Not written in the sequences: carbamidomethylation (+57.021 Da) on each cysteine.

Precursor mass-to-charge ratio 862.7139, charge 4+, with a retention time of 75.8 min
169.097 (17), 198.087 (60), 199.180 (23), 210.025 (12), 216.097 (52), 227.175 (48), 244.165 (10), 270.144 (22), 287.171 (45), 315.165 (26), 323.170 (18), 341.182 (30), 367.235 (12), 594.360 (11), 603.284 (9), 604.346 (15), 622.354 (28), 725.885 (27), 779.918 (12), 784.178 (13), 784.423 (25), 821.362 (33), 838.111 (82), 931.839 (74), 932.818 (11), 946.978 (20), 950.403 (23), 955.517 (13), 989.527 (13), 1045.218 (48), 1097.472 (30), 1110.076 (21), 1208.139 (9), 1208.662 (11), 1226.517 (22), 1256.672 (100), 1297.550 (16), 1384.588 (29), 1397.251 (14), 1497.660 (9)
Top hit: GSAVPATAPALPPVPTKPMVDSRPPAPTAAPSSSPK, probable
Formula: C153H251N41O47S
Precursor error: +1.0 ppm
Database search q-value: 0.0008
Protein's organism: Marchantia polymorpha
Peak labels: internal-PA 169.097 | b3-H2O 198.087 | b3 216.097 | y2 244.165 | internal-PAT 270.144 | a4 287.171 | b4 315.165 | internal-PATA 341.182 | y15++ 725.885 | y25+++ 838.111 | y28+++ 931.839 | y19++ 946.978 | y29+++ 955.517 | y32+++ 1045.218 | y22++ 1110.076 | y24++ 1208.139 | y25++ 1256.672 | y28++ 1397.251
Another precursor seems to contribute: LLISAEFEGGSDESAAK/2 at m/z 862.43, with b2 227.175 | y9 821.362 | y10 950.403 | y11 1097.472 | y12 1226.517 | y13 1297.550 | y14 1384.588 | y15 1497.660

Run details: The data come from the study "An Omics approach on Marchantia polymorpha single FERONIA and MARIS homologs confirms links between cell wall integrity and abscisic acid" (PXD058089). Sample origin: Marchantia polymorpha. Sample details: run type: fraction series; material: thallus with rhizoids; pooled conditions: Tak-1, Tak-2, Mpfer-1, Mpmri-1; extract: strong cation exchange fractionation; fraction: SCX fraction 6. Peptides were generated by digestion with trypsin. How were the spectra acquired? On Q Exactive Plus, using HCD.